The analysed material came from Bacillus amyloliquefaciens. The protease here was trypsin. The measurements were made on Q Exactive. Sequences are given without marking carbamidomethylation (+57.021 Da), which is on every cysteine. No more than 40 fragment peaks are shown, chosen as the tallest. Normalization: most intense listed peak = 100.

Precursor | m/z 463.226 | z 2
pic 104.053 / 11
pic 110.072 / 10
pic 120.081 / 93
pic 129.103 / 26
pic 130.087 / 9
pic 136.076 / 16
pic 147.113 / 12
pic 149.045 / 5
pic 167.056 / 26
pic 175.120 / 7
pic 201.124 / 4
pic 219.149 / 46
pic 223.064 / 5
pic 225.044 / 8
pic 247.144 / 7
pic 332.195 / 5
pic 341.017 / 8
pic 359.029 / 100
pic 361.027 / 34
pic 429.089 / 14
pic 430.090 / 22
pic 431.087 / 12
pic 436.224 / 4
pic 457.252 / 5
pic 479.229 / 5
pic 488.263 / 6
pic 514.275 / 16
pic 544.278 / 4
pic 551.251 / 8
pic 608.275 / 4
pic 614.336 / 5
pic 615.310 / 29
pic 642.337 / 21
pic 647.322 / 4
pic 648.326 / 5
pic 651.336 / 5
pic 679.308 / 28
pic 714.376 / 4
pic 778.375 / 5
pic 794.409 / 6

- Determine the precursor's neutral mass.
  That works out to 924.437 Da: (m/z − 1.00728) × 2.

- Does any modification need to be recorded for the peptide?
  Yes: oxidation on M5.

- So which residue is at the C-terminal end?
  K (lysine).

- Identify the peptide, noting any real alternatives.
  {"FVAEM[Oxidation]NAK": "firm, 99%"}

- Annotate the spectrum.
    104.053 imm M
  120.081 imm F
  129.103 y1-H2O
  130.087 y1-NH3
  147.113 y1
  201.124 y2-NH3
  219.149 a2
  247.144 b2
  332.195 y3
  479.229 y4
  608.275 y5
  615.310 y6-CH4SO
  679.308 y6
  714.376 y7-CH4SO
  778.375 y7
Another precursor seems to contribute: RPYAPGPHGPGQR, 3+, precursor 463.91. Ions: y1 175.120, y4 457.252, b4 488.263, y5 514.275, b6 642.337, y6 651.336